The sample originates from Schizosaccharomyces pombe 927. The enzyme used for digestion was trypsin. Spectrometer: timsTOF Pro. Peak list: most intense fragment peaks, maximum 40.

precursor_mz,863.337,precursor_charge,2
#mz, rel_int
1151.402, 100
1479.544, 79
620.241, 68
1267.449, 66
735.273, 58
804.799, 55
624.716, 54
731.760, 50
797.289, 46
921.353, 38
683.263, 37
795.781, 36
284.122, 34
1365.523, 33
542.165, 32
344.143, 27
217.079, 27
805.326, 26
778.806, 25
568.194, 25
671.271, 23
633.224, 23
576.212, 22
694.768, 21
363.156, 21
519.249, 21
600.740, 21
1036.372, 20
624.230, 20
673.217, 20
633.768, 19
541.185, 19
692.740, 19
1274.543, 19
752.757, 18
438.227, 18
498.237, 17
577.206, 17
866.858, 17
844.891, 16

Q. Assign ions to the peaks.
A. 805.326 y7, 620.241 b5, 735.273 b6 +D, 921.353 b7 +W, 1036.372 b8 +D, 1151.402 b9 +D, 576.212 b9^2+, 633.224 b10^2+ +N, 1479.544 b12 +VD, 804.799 b13^2+ +E, 344.143 y3-H2O, 671.271 b6-CH4SO, 624.230 b10-H2O^2+, 624.716 b10-NH3^2+, 731.760 b12-NH3^2+, 795.781 b13-H2O^2+

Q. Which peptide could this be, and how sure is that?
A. {"SM[Oxidation]RDNDWDDNVDEV": "very high, 99%"}

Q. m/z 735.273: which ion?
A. m/z 735.273 is identified as b6, representing the first 6 residues (SMRDND), charge 1+.

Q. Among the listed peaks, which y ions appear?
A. y7.